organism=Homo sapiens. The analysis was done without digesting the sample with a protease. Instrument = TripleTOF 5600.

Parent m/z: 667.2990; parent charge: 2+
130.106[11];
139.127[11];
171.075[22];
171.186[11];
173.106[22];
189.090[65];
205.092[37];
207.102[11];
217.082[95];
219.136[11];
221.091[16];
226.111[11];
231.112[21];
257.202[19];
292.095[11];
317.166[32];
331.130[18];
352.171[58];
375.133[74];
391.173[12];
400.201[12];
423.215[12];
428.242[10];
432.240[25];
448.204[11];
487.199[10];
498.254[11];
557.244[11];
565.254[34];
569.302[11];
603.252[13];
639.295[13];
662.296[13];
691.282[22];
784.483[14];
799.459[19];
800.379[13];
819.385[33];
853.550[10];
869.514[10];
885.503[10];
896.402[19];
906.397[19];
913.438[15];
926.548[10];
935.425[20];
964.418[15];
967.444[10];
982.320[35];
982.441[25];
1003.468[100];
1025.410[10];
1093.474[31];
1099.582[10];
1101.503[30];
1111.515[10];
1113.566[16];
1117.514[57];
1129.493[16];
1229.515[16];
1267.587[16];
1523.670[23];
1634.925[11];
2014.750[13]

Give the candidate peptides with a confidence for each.
SENPSKHDSFW
Confidence: firm

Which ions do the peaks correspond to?
189.090 is a2 | 217.082 is b2 | 331.130 is b3 | 352.171 is y2 | 448.204 is b8²⁺ | 487.199 is int. HDSF | 565.254 is b10²⁺ | 691.282 is y5 | 819.385 is y6 | 906.397 is y7 | 964.418 is b9-H2O | 982.441 is b9 | 1003.468 is y8 | 1101.503 is a10 | 1117.514 is y9 | 1129.493 is b10 | 1229.515 is y10-NH3